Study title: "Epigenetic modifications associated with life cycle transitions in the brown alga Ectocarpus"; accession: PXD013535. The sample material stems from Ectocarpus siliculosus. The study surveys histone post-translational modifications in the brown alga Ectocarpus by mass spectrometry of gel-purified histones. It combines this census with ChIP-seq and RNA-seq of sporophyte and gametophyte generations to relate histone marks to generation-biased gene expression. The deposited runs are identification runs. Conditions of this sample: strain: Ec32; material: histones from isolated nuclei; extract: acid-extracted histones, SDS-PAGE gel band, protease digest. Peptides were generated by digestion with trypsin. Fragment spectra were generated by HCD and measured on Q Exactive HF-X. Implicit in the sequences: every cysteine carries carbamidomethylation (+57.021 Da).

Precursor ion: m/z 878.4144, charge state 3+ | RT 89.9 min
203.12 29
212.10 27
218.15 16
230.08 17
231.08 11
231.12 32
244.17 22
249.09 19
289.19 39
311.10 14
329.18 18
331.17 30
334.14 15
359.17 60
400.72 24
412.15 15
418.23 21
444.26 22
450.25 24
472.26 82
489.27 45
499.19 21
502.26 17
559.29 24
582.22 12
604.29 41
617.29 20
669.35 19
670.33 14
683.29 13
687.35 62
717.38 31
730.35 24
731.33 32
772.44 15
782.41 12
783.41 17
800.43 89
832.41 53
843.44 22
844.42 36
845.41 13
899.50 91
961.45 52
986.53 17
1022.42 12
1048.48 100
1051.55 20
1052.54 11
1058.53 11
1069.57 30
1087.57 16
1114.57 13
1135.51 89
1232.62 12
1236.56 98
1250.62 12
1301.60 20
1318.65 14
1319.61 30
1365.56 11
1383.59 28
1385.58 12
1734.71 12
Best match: PGGFISQLVSTYM(+15.99)TSSEDLDAEAAK (prob. 99%)
Mods: oxidation on M13; Molecular formula: C113H177N27O43S; Intensity explained: 68%; Cleavages seen: 21 of 24; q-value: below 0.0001; Protein: Uncharacterized protein (Esi_0220_0016, D8LIM4); Protein positions: 2-26; Species: Ectocarpus siliculosus; Order not shown by the fragments: P1-G3, A24-K25
Fragment annotation: b3 at 212.10, y2 at 218.15, internal M(+15.99)T-H2O at 231.08, internal M(+15.99)T at 249.09, y3 at 289.19, internal YM(+15.99) at 311.10, internal ISQ at 329.18, b4 at 359.17, internal TYM(+15.99) at 412.15, y4 at 418.23, a5 at 444.26, b5 at 472.26, y5 at 489.27, internal STYM(+15.99) at 499.19, b6 at 559.29, y6 at 604.29, b7-NH3 at 670.33, y13-H2O²⁺ at 683.29, b7 at 687.35, y7 at 717.38, a8 at 772.44, b8 at 800.43, y8 at 832.41, b9 at 899.50, y9 at 961.45, b10 at 986.53, y10 at 1048.48, b11-H2O at 1069.57, b11 at 1087.57, y11 at 1135.51, y12 at 1236.56, y13 at 1383.59